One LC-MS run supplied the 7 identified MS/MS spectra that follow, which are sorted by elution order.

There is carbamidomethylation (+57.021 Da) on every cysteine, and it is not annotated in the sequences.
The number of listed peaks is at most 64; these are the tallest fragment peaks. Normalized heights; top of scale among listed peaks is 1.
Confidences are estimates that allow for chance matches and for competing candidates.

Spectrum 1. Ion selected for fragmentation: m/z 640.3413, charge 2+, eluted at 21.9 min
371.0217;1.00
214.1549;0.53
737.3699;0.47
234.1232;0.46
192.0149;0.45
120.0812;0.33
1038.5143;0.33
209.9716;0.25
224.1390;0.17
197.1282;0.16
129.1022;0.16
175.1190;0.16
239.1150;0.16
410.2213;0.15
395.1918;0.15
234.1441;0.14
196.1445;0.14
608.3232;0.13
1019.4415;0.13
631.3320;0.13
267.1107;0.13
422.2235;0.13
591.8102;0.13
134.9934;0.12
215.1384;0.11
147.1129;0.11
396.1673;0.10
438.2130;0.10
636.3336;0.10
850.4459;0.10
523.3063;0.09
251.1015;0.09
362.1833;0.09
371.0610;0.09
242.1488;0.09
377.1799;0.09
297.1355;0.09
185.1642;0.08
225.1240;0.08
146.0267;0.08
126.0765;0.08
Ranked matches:
- QISTLESVSTSK, probability 0.99
Ions assigned: 214.1549 a2 | 737.3699 y7 | 1038.5143 y10 | 224.1390 b2-H2O | 129.1022 y1-H2O | 234.1441 y2 | 608.3232 y6 | 631.3320 precursor-H2O^2 | 422.2235 y4 | 147.1129 y1 | 850.4459 y8 | 242.1488 b2 | 225.1240 b2-NH3

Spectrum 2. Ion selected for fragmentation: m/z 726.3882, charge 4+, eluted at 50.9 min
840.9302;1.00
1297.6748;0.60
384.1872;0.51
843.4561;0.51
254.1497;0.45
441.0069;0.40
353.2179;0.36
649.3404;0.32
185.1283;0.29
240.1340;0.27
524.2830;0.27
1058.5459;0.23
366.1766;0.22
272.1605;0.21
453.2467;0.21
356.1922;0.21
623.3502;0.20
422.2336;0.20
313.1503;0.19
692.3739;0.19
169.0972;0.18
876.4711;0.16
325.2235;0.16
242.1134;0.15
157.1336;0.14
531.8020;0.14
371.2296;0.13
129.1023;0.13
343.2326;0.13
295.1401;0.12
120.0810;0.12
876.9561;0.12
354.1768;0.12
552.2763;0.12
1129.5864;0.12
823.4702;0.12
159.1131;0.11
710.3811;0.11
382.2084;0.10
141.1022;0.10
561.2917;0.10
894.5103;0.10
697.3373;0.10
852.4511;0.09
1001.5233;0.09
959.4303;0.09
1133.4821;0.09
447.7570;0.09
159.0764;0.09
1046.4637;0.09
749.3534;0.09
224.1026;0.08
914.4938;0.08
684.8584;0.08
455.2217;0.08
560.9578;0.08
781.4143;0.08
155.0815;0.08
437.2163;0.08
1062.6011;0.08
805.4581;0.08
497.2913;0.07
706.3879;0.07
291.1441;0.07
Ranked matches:
- LASVPAGGAVAVSAAPGSAAPAAGSAPAAAEEKK, probability 0.90
Ions assigned: 840.9302 y19^2 | 1297.6748 y14 | 384.1872 int PGSAA | 843.4561 y8 | 254.1497 b3-H2O | 353.2179 b4-H2O | 649.3404 y14^2 | 185.1283 b2 | 240.1340 int AAP | 1058.5459 y11 | 272.1605 b3 | 453.2467 int PAGGAV | 422.2336 y8^2 | 313.1503 int APGS | 169.0972 int PA | 242.1134 int PGS | 157.1336 a2 | 371.2296 b4 | 129.1023 y1-H2O | 343.2326 a4 | 354.1768 int PAGGA | 1129.5864 y12 | 823.4702 b10 | 141.1022 int PA-CO | 561.2917 y19^3 M+1 | 894.5103 b11 | 1001.5233 y10 | 159.0764 int AS | 224.1026 int PGS-H2O | 914.4938 y9 | 684.8584 y15^2 | 455.2217 int PAAGSA | 560.9578 y19^3 | 155.0815 int PG | 1062.6011 b13-H2O | 805.4581 b10-H2O | 706.3879 b9-H2O

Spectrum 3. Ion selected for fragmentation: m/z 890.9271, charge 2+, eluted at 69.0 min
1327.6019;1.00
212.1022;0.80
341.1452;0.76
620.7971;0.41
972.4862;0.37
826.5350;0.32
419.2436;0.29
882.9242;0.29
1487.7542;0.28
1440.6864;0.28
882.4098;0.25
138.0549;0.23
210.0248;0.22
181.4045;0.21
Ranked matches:
- NPEISHMLNNPDIMR, probability 0.90
Ions assigned: 1327.6019 y11 | 212.1022 b2 | 341.1452 b3 | 620.7971 y10^2 | 972.4862 y8 | 419.2436 y3 | 1440.6864 y12 | 882.4098 precursor-NH3^2

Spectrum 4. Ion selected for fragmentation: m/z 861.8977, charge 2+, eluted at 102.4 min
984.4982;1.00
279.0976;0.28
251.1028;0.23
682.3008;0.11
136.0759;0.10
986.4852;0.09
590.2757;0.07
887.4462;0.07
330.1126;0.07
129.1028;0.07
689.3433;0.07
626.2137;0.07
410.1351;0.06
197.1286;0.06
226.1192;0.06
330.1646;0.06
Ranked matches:
- DYMDTLPPTVGDDVGK, probability 0.90
Ions assigned: 984.4982 y10 | 279.0976 b2 | 251.1028 a2 | 136.0759 imm Y | 590.2757 y6 | 887.4462 y9 | 129.1028 y1-H2O | 689.3433 y7 | 626.2137 b5 | 410.1351 b3 | 330.1646 int DTL

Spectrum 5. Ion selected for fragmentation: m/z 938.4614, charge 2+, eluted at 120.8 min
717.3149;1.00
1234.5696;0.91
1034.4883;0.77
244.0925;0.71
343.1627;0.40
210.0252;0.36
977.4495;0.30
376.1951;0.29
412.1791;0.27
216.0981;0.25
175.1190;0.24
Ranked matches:
- NEVSLVAEGFLPEDGSGR, probability 0.90
Ions assigned: 717.3149 y7 | 1234.5696 y12 | 1034.4883 y10 | 244.0925 b2 | 343.1627 b3 | 376.1951 y4 | 412.1791 b4-H2O | 216.0981 a2 | 175.1190 y1

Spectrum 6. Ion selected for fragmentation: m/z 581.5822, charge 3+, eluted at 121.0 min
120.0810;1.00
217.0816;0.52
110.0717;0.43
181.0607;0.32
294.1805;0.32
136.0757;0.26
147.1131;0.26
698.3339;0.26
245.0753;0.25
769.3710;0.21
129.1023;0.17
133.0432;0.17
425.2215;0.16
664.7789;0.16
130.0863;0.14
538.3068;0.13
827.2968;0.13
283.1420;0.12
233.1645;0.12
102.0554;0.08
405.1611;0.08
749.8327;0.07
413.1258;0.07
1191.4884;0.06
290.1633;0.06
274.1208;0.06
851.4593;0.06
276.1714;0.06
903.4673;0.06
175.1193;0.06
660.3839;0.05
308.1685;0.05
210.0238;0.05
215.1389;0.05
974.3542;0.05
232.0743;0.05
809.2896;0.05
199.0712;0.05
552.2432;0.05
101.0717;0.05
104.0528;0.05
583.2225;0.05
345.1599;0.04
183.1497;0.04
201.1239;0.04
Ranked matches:
- DEGLHCDFACLMFK, probability 0.99
Ions assigned: 120.0810 imm F | 217.0816 a2 | 110.0717 imm H | 294.1805 y2 | 147.1131 y1 | 698.3339 y5 | 245.0753 b2 | 769.3710 y6 | 129.1023 y1-H2O | 133.0432 imm C(cam) | 425.2215 y3 | 664.7789 y10^2 | 130.0863 y1-NH3 | 538.3068 y4 | 827.2968 b7 | 102.0554 imm E | 405.1611 int CLM | 749.8327 y12^2 | 413.1258 int HCD | 1191.4884 y9 | 274.1208 int CL | 276.1714 y2-H2O | 308.1685 int GLH | 974.3542 b8 | 232.0743 int AC | 809.2896 b7-H2O | 552.2432 b5 | 104.0528 imm M | 345.1599 int ACL

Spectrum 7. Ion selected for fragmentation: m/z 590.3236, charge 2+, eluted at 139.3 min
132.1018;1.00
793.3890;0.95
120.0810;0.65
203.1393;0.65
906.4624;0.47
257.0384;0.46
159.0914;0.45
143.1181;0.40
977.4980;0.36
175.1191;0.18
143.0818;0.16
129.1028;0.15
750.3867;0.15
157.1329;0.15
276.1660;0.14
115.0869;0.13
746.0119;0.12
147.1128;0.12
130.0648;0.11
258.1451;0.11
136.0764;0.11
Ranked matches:
- KIDYSWIAAL, probability 0.90
Ions assigned: 132.1018 y1 | 793.3890 b6 | 203.1393 y2 | 906.4624 b7 | 159.0914 imm W | 977.4980 b8 | 143.0818 int AA | 115.0869 int AA-CO | 136.0764 imm Y

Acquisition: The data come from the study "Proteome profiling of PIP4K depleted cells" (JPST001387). The sample material stems from Homo sapiens. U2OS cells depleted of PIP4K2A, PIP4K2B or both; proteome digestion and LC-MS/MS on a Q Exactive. The sample: strain: U2OS; material: cells. Peptides were produced with trypsin as the protease. The spectra were recorded on Q Exactive.